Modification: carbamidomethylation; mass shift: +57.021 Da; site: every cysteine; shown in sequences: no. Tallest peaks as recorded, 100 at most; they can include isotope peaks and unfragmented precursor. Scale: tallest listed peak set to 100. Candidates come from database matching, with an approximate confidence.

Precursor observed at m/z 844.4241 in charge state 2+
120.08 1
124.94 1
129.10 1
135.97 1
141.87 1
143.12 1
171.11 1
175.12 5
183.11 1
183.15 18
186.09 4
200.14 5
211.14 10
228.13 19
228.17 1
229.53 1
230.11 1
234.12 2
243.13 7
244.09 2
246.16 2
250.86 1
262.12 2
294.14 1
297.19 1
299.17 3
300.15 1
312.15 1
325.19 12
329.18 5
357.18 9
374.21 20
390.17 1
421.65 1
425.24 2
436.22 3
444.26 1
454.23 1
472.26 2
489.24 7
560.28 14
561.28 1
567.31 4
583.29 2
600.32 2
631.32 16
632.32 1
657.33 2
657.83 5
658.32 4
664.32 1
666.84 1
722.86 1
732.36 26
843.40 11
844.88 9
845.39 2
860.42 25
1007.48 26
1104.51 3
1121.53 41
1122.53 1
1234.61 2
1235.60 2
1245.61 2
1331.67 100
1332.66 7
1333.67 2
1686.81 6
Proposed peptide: GGLEPINFQTAADQAR (near certain)
Formula: C72H114N22O25; Monoisotopic mass: 1686.8325 Da; Mass error: +0.7 ppm; Backbone bonds with an ion: 13 of 15; Source protein: Ovalbumin (SERPINB14, P01012); Location: 128-143; Species: Gallus gallus; Neutral mass: 1686.834 Da
Interpreted peaks: y12 (1331.67), y10 (1121.53), y7 (732.36), y9 (1007.48), y8 (860.42), y3 (374.21), b3 (228.13), int(PI-CO) (183.15), y6 (631.32), y5 (560.28), int(PIN) (325.19), int(PI) (211.14), b4 (357.18), y4 (489.24), int(LE) (243.13), a4 (329.18), a3 (200.14), y1 (175.12), y12-NH3++ (657.83), b6 (567.31), b5-H2O (436.22), y10-NH3 (1104.51), int(PINFQ) (600.32), y2 (246.16), int(DQ) (244.09), int(NF-CO) (234.12), y11 (1234.61), int(NF) (262.12), y12-H2O++ (657.33), b7-NH3 (664.32), int(QT) (230.11), b5 (454.23), y6 isotope (632.32), imm(F) (120.08), int(GL) (171.11), int(GL-CO) (143.12), y10 isotope (1122.53)

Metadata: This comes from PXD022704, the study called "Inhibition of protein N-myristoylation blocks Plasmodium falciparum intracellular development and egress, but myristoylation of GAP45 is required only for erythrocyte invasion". The specimen is from Plasmodium falciparum 3D7. Experimental condition: strain: 3D7; material: schizont-stage parasites (saponin-lysed infected erythrocytes); treatment: vehicle (DMSO); time: 11 hours labelling, 34 to 45 hours post-invasion; medium: RPMI 1640 with Albumax II; extract: YnMyr-labelled proteins, neutravidin enriched. The digesting enzyme was trypsin. Data acquired on Q Exactive.